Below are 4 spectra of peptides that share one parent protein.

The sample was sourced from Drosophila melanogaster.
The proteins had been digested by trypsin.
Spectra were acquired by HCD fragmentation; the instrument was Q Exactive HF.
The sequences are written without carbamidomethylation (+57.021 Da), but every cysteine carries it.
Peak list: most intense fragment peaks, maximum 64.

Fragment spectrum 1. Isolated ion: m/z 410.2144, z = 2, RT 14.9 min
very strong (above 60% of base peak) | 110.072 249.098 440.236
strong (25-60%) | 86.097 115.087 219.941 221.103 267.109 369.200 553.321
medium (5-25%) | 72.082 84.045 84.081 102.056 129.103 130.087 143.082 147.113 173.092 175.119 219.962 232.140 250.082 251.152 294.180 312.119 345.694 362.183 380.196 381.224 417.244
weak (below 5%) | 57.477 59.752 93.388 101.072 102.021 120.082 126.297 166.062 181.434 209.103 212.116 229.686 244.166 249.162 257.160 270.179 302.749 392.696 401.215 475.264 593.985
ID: EHLAHGR 0.99
Assignments:
ion	m/z
imm E-H2O	84.045
imm L/I	86.097
a1	102.056
imm H	110.072
y1	175.119
int(AH)	209.103
y2	232.140
b2-H2O	249.098
int(HL)	251.152
b2	267.109
y6^2+	345.694
b3-H2O	362.183
y3	369.200
b3	380.196
y4	440.236
y5	553.321

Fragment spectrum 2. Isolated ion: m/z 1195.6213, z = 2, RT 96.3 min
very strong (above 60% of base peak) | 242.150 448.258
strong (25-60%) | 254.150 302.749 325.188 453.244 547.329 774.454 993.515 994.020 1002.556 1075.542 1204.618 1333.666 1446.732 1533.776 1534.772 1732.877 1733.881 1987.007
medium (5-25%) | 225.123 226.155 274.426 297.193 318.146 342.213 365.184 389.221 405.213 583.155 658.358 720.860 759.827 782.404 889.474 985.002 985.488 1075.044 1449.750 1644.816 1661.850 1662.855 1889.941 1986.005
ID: IQYPGVAQSIESDIDNLVGMLK 0.99
Assignments:
ion	m/z
b2-NH3	225.123
b2	242.150
int(PGV)	254.150
int(YPG)	318.146
int(PGVA)	325.188
b3	405.213
y4	448.258
int(PGVAQ)	453.244
y5	547.329
b6	658.358
y7	774.454
y8	889.474
y19-NH3^2+	985.002
y19^2+	993.515
y19^2+ M+1	994.020
y9	1002.556
y20^2+	1075.044
y11	1204.618
y12	1333.666
y13	1446.732
y14	1533.776
y14 M+1	1534.772
y15-NH3	1644.816
y15	1661.850
y15 M+1	1662.855
y16	1732.877
y16 M+1	1733.881
y19	1986.005

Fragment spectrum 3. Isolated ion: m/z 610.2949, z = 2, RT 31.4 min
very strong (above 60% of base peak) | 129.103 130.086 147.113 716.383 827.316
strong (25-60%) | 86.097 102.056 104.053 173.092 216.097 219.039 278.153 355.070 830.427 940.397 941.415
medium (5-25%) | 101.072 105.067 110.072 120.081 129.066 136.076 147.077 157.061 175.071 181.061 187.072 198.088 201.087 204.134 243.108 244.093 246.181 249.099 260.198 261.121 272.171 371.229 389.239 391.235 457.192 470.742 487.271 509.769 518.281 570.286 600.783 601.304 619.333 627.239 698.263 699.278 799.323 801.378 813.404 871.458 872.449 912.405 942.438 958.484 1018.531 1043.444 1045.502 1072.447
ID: SSSQNPTEELK 0.99
Assignments:
ion	m/z
imm L/I	86.097
imm Q	101.072
imm E	102.056
y1-H2O	129.103
y1-NH3	130.086
a2	147.077
y1	147.113
b2-H2O	157.061
b2	175.071
b3-H2O	244.093
y2	260.198
y3-H2O	371.229
y3	389.239
int(PTEE)	457.192
y8-H2O^2+	470.742
y4	518.281
y5	619.333
y6	716.383
y7-NH3	813.404
y7	830.427
y8	958.484

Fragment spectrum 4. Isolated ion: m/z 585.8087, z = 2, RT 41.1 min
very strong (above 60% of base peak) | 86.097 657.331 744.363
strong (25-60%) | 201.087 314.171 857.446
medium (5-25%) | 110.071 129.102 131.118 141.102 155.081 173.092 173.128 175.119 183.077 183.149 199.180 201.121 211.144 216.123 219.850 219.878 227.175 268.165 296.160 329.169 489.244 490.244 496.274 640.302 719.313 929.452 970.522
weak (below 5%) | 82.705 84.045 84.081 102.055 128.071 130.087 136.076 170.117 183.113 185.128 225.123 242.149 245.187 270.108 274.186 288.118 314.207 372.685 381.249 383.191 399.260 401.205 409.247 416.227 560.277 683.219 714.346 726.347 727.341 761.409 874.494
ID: EALLSPANAER 0.99
Assignments:
ion	m/z
imm E-H2O	84.045
imm L/I	86.097
a1	102.055
a2	173.092
int(LS-CO)	173.128
y1	175.119
b2-H2O	183.077
int(LS-H2O)	183.113
int(AL)	185.128
int(LL-CO)	199.180
b2	201.087
int(LS)	201.121
int(LL)	227.175
b3-H2O	296.160
b3	314.171
int(LLS)	314.207
y6^2+	329.169
y7^2+	372.685
b4-H2O	409.247
y4	489.244
b5-H2O	496.274
y5	560.277
y6-NH3	640.302
y6	657.331
y7-H2O	726.347
y7-NH3	727.341
y7	744.363
y8	857.446
y9	970.522

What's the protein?
Coenzyme Q8 (Coq8, Q9VYI6).

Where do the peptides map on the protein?
EHLAHGR (25-31), SSSQNPTEELK (56-66), EALLSPANAER (270-280), IQYPGVAQSIESDIDNLVGMLK (377-398).

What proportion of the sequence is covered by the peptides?
8% coverage, from 51 of 661 residues.